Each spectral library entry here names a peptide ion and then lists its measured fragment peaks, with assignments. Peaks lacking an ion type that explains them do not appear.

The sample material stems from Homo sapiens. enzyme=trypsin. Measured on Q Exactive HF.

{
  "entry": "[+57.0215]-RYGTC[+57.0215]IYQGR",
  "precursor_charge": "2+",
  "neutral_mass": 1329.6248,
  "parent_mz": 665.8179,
  "ms2": {"112.087": [35, "R-NH3 immonium"],"133.043": [12, "C(cam) immonium"],"136.076": [100, "Y immonium"],"158.093": [30, "y1-NH3"],"175.119": [76, "y1"],"214.130": [13, "b1"],"232.141": [30, "y2"],"360.198": [9, "y3"],"523.262": [38, "y4"],"535.263": [13, "b4"],"657.310": [40, "parent-NH3²⁺"],"695.292": [37, "b5"],"780.383": [45, "a6"],"796.378": [21, "y6"],"808.378": [49, "b6"],"943.447": [33, "a7"],"954.448": [78, "y8"],"971.440": [38, "b7"],"1071.510": [9, "a8"],"1099.496": [10, "b8"],"1117.509": [79, "y9"],"1128.528": [10, "a9"],"1156.521": [11, "b9"]}
}
Estimated probability: 85%

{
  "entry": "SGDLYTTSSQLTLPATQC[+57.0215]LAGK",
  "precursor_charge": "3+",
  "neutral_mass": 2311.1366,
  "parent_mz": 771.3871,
  "ms2": {"129.102": [5, "y1-H2O"],"136.076": [7, "Y immonium"],"141.102": [7, "internal-PA-CO"],"145.061": [6, "b2"],"147.113": [3, "y1"],"169.097": [8, "internal-PA"],"204.134": [10, "y2"],"216.098": [4, "internal-SQ"],"242.150": [3, "internal-QL"],"252.134": [4, "internal-PAT-H2O"],"260.088": [41, "b3"],"270.145": [5, "internal-PAT"],"275.171": [9, "y3"],"345.178": [8, "a4"],"373.172": [10, "b4"],"380.192": [4, "y7-H2O²⁺"],"388.255": [4, "y4"],"398.202": [7, "internal-PATQ"],"464.241": [6, "y9-H2O²⁺"],"473.245": [22, "y9²⁺"],"508.239": [5, "a5"],"518.225": [3, "b5-H2O"],"536.235": [8, "b5"],"548.286": [12, "y5"],"558.233": [6, "internal-PATQC[+57.0215]"],"619.269": [4, "b6-H2O"],"637.281": [4, "b6"],"659.318": [3, "y6-NH3"],"671.317": [7, "internal-PATQC[+57.0215]L"],"676.345": [4, "y6"],"720.314": [4, "b7-H2O"],"738.331": [3, "b7"],"777.391": [19, "y7"],"807.348": [3, "b8-H2O"],"848.429": [14, "y8"],"927.469": [6, "y9-H2O"],"945.481": [100, "y9"],"1022.439": [4, "b10-H2O"],"1040.453": [4, "b10"],"1058.566": [7, "y10"],"1159.612": [6, "y11"],"1236.574": [3, "b12-H2O"]}
}
Estimated probability: 99%

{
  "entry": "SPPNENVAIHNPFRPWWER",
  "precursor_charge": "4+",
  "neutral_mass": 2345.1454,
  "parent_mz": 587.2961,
  "ms2": {"110.072": [45, "H immonium"],"120.081": [31, "F immonium"],"157.097": [100, "a2"],"159.092": [18, "W immonium"],"167.081": [12, "b2-H2O"],"175.119": [31, "y1"],"184.109": [10, "internal-PN-CO"],"185.092": [32, "b2"],"212.103": [30, "internal-PN"],"244.092": [16, "internal-NE"],"252.109": [14, "internal-HN"],"341.146": [13, "internal-PNE"],"455.187": [8, "internal-PNEN"],"554.258": [10, "internal-PNENV"],"635.814": [9, "b12²⁺"],"644.323": [38, "y9²⁺"],"712.852": [37, "y10²⁺"],"721.361": [10, "y17³⁺"],"769.396": [30, "y11²⁺"],"773.374": [14, "y5"],"804.913": [51, "y12²⁺"],"805.414": [55, "y12²⁺ M+1"],"854.448": [23, "y13²⁺"],"911.467": [20, "y14²⁺"],"975.992": [25, "y15²⁺"],"1033.012": [27, "y16²⁺"],"1156.567": [14, "y8-NH3"]}
}
Estimated probability: 99%

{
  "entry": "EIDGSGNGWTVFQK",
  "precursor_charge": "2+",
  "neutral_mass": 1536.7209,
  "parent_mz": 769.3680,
  "ms2": {"120.081": [16, "F immonium"],"129.102": [9, "y1-H2O"],"130.086": [13, "y1-NH3"],"145.061": [5, "internal-GS"],"147.113": [20, "y1"],"159.092": [7, "W immonium"],"173.056": [5, "internal-DG"],"201.123": [5, "internal-TV"],"215.139": [100, "a2"],"225.123": [28, "b2-H2O"],"242.077": [9, "internal-DGS-H2O"],"243.134": [7, "b2"],"248.139": [13, "internal-FQ-CO"],"257.161": [12, "y2-H2O"],"258.145": [21, "y2-NH3"],"260.087": [5, "internal-DGS"],"275.171": [15, "y2"],"276.134": [31, "internal-FQ"],"340.150": [17, "b3-H2O"],"345.156": [4, "internal-GWT"],"387.203": [8, "internal-WTV"],"397.171": [6, "b4-H2O"],"422.240": [61, "y3"],"484.203": [6, "b5-H2O"],"521.309": [19, "y4"],"622.355": [31, "y5"],"712.292": [10, "b8-H2O"],"808.436": [10, "y6"],"865.458": [21, "y7"],"979.502": [10, "y8"],"1019.500": [5, "y9-NH3"],"1036.521": [20, "y9"],"1123.558": [9, "y10"],"1180.574": [13, "y11"],"1278.582": [5, "y12-NH3"],"1295.600": [21, "y12"]}
}
Estimated probability: 99%

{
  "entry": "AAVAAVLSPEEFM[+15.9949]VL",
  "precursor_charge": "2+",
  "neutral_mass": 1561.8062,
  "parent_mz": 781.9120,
  "ms2": {"120.081": [83, "F immonium"],"132.102": [8, "y1"],"143.082": [14, "b2"],"231.171": [32, "y2"],"242.151": [88, "b3"],"285.193": [14, "a4"],"313.188": [76, "b4"],"355.233": [10, "internal-AAVL"],"356.146": [39, "internal-PEE"],"356.230": [16, "a5"],"384.225": [100, "b5"],"443.176": [51, "internal-SPEE"],"455.299": [18, "a6"],"483.294": [48, "b6"],"503.215": [29, "internal-PEEF"],"596.379": [14, "b7"],"650.250": [29, "internal-PEEFM[+15.9949]"],"749.318": [17, "internal-PEEFM[+15.9949]V"],"880.415": [14, "y7"]}
}
Estimated probability: 90%
Lower-ranked matches: AAVAAVLSP[+15.9949]EEFMVL (prob. 5%)